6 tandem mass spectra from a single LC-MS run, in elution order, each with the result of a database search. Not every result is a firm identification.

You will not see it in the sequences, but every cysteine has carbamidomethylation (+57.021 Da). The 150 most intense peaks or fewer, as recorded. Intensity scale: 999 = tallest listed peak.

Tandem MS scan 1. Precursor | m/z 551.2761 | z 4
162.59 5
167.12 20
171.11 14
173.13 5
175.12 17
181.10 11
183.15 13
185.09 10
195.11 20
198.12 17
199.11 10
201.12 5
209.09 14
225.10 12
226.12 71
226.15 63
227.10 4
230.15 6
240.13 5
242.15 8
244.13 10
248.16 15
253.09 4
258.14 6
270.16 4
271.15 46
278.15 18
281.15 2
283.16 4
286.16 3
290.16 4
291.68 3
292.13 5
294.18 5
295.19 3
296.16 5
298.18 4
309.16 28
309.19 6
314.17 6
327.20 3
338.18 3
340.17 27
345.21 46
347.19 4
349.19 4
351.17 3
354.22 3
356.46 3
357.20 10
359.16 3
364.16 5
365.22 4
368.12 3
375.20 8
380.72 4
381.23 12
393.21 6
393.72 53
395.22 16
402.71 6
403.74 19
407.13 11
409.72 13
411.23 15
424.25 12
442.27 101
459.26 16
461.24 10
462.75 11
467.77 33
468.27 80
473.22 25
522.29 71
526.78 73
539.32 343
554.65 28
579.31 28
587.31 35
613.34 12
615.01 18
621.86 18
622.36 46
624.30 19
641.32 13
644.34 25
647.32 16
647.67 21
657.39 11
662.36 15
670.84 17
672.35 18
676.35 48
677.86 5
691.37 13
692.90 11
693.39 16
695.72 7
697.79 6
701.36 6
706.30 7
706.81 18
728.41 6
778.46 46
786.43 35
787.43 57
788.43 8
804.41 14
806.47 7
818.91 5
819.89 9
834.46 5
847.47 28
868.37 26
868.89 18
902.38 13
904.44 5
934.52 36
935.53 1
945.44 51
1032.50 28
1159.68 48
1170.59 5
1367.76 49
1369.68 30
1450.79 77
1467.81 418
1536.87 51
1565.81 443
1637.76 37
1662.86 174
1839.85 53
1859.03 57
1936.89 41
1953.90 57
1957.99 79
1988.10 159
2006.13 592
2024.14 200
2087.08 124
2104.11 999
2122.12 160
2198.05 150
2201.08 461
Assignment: RNS(+79.97)KPQIQPKPQT(+79.97)PPPTK
Conf.: 99%
PTMs: phosphorylation on S3 and phosphorylation on T13; Formula: C90H154N28O32P2; Bond coverage: 9 of 17; Source protein: Synapsin-1 (LOC113054931, A0A6P6KYS6); Protein positions: 531-548
Explained peaks: y2-H2O at 230.15; y2 at 248.16; y5 2+ at 270.16; b2 at 271.15; int(PPT-H2O) at 278.15; b5-H3PO4 2+ at 283.16; int(PPT) at 296.16; y3-H2O at 327.20; b3-H3PO4 at 340.17; y3 at 345.21; b6-H3PO4 2+ at 347.19; int(KPQ) at 354.22; int(PPPT) at 393.21; b7-H3PO4 2+ at 403.74; int(PQT(+79.97)) at 407.13; y4 at 442.27; b8-H3PO4 2+ at 467.77; b4-H3PO4 at 468.27; y8 2+ at 473.22; y5-NH3 at 522.29; precursor-H3PO4 4+ at 526.78; y5 at 539.32; y6-H3PO4 at 622.36; y11-NH3 2+ at 641.32; y12-H3PO4 2+ at 657.39; b11 2+ at 677.86; b7-H3PO4 at 806.47; y8-H3PO4 at 847.47; b7 at 904.44; b8-H3PO4 at 934.52; b8-H3PO4 iso1 at 935.53; y8 at 945.44; b8 at 1032.50; y10 at 1170.59; b13-H3PO4 at 1565.81; b17-H3PO4 at 1957.99

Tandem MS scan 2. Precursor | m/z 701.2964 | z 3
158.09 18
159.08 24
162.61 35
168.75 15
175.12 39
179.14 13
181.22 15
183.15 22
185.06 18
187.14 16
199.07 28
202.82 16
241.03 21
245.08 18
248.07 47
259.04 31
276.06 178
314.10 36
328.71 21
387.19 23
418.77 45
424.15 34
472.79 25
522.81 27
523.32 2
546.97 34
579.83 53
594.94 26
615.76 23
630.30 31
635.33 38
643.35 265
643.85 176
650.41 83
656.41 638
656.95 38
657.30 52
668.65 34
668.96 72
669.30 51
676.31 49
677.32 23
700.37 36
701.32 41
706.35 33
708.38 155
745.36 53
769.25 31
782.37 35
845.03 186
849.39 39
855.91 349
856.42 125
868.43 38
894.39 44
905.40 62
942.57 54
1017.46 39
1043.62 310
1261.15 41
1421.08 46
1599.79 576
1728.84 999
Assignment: DCES(+79.97)DQEDTGTKPASLLR
Conf.: 90%
PTMs: phosphorylation on S4; Formula: C80H133N24O38PS; Bond coverage: 8 of 17
Explained peaks: y1-NH3 at 158.09; int(TG) at 159.08; y1 at 175.12; int(ED) at 245.08; a2 at 248.07; b2 at 276.06; y6 2+ at 328.71; y11 2+ at 579.83; y6 at 656.41; y13 2+ at 708.38; y15 2+ at 849.39; y16-NH3 2+ at 905.40; y9 at 942.57; y10 at 1043.62; y15-H3PO4 at 1599.79; y16-H3PO4 at 1728.84

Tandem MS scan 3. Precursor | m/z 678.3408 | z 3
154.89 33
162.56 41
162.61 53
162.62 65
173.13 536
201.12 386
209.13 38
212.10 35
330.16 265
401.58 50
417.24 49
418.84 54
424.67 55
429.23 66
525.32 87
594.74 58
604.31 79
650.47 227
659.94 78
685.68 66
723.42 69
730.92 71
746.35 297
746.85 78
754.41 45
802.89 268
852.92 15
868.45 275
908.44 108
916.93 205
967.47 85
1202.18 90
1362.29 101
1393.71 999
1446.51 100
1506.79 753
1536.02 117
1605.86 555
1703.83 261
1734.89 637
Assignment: SLEVLSVTEQGS(+79.97)PTPPRR
Conf.: 70%
Alternatives: SLEVLSVT(+79.97)EQGSPTPPRR (prob. 10%); SLEVLSVTEQGSPT(+79.97)PPRR (prob. 5%)
Positional isomers that this scan does not fully resolve.
Explained peaks for the first candidate: a2 at 173.13; b2 at 201.12; b3 at 330.16; b4 at 429.23; y4 at 525.32; y11-H3PO4 2+ at 604.31; y6 at 723.42; y13 2+ at 746.35; y13 2+ iso1 at 746.85; y14 2+ at 802.89; y16 2+ at 916.93; y13-H3PO4 at 1393.71; y14-H3PO4 at 1506.79; y15-H3PO4 at 1605.86; y15 at 1703.83; y16-H3PO4 at 1734.89

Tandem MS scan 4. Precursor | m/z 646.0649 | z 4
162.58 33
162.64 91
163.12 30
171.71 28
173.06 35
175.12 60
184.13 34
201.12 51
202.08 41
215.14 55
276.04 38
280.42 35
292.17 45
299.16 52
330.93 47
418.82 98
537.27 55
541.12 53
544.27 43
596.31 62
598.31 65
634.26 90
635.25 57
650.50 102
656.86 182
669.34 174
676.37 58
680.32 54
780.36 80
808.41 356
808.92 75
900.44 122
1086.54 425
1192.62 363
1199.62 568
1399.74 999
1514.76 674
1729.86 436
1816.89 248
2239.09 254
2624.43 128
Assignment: QKS(+79.97)LDISNTDSILFNLDEHRR
Conf.: 99%
PTMs: phosphorylation on S3; Formula: C106H174N33O40P; Bond coverage: 10 of 20; Source protein: Protein unc-79 homolog isoform X1 (unc79, A0A6P6LK98); Protein positions: 1572-1592
Explained peaks: y1 at 175.12; int(IS) at 201.12; int(SN) at 202.08; y4 2+ at 299.16; b5-H2O at 634.26; b5-NH3 at 635.25; y10 2+ at 656.86; y13 2+ at 808.41; y13 2+ iso1 at 808.92; y15-NH3 2+ at 900.44; y8 at 1086.54; y9 at 1199.62; y11 at 1399.74; y12 at 1514.76; y14 at 1729.86; y15 at 1816.89

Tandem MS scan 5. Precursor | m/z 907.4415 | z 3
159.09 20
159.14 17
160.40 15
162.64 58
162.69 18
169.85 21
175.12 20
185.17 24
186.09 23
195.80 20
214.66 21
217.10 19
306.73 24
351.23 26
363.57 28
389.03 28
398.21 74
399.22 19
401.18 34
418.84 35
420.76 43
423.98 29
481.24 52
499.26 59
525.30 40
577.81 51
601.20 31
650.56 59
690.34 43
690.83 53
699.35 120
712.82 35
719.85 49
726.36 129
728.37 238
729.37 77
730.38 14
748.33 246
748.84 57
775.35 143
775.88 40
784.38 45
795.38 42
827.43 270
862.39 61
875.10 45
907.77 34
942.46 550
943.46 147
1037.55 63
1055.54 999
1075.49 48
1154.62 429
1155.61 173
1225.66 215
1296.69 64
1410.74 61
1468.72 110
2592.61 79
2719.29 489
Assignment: WRS(+79.97)LGSLSQGSANAAVLDVTQTGGHK
Conf.: 60%
Alternatives: WRSLGS(+79.97)LSQGSANAAVLDVTQTGGHK (prob. 15%); WRSLGSLS(+79.97)QGSANAAVLDVTQTGGHK (prob. 10%); WRSLGSLSQGS(+79.97)ANAAVLDVTQTGGHK (prob. 5%)
Positional isomers that this scan does not fully resolve.
Explained peaks for the first candidate: imm(W) at 159.09; int(QG) at 186.09; y4 at 398.21; y4 iso1 at 399.22; y5 at 499.26; b4-H3PO4 at 525.30; y11 2+ at 577.81; b14-H3PO4 2+ at 699.35; b13 2+ at 712.82; y7 at 728.37; b14 2+ at 748.33; b14 2+ iso1 at 748.84; b15-NH3 2+ at 775.35; y8 at 827.43; b7-H2O at 862.39; y9 at 942.46; y10-H2O at 1037.55; y10 at 1055.54; y11 at 1154.62; y12 at 1225.66; y13 at 1296.69; y14 at 1410.74; b15-H3PO4 at 1468.72

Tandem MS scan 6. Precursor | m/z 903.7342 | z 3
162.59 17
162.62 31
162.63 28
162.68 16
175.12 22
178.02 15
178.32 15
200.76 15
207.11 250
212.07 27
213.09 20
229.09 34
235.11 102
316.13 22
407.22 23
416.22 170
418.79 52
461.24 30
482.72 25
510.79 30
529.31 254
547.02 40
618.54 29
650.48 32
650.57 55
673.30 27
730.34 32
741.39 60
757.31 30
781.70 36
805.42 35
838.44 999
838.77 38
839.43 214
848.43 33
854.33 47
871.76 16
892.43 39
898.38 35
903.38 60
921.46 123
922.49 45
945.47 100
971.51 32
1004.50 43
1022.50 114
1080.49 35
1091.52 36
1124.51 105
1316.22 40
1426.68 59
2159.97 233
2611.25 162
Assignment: SFNNSSSSDLQHWVTT(+79.97)PPDIPGSR
Conf.: 90%
PTMs: phosphorylation on T16; Formula: C113H170N33O43P; Bond coverage: 8 of 23; Source protein: Solute carrier family 25 member 46 (LOC113049831, A0A6P6K7B6); Protein positions: 30-53
Explained peaks: y1 at 175.12; a2 at 207.11; int(PD) at 213.09; int(NN) at 229.09; b2 at 235.11; int(NNS) at 316.13; y4 at 416.22; y9-H3PO4 2+ at 461.24; y5 at 529.31; y7 at 741.39; y8 at 838.44; y15 2+ at 892.43; y19 2+ at 1080.49; y19 at 2159.97

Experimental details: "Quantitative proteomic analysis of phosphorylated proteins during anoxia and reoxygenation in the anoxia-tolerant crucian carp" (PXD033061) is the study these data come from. Sample from Carassius carassius. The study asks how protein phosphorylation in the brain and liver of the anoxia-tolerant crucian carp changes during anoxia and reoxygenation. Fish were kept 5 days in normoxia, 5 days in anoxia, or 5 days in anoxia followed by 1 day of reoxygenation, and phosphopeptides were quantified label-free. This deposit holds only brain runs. Brain tissue lysed, acetone-precipitated, reduced, alkylated and trypsin-digested; phosphopeptides enriched on TiO2; nano-LC C18 50 cm, 180 min gradient; Q Exactive data-dependent top-10 HCD, label-free quantitation. Protease for the digest: trypsin. MS/MS acquired on Q Exactive.